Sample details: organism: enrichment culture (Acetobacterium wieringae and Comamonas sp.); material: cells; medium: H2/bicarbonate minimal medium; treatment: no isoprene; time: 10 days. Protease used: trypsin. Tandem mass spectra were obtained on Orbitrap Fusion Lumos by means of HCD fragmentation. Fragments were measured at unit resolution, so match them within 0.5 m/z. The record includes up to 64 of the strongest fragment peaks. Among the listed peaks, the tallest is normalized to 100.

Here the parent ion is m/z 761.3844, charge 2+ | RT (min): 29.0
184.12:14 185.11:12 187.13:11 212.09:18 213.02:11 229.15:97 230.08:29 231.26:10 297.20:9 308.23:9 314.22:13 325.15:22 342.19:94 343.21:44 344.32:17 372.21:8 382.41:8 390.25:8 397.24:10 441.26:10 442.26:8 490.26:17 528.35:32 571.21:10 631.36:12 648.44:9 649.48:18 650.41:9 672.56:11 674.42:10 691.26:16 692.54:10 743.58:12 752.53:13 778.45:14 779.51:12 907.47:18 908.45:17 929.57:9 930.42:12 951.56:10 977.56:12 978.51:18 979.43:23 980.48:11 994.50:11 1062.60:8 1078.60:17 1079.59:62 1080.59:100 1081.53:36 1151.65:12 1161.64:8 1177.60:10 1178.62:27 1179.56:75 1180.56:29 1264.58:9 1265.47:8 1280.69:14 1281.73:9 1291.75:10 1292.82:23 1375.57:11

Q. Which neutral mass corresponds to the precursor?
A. 1520.754 Da = 2 × (m/z − 1.00728).

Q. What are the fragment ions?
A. y5 = 528.35; b5 = 571.21; y6-NH3 or a6 = 674.42; y6 = 691.26; precursor-H2O(2+) = 752.53; y8 = 951.56; b8-NH3 = 977.56; b8 = 994.50; y9-H2O = 1062.60; y9 = 1080.59; y9 13C = 1081.53; y10 = 1151.65; y11 = 1280.69; y11 13C = 1281.73; b12 = 1375.57

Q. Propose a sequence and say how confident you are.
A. {"KIEAEMEYPGNIK": 0.99}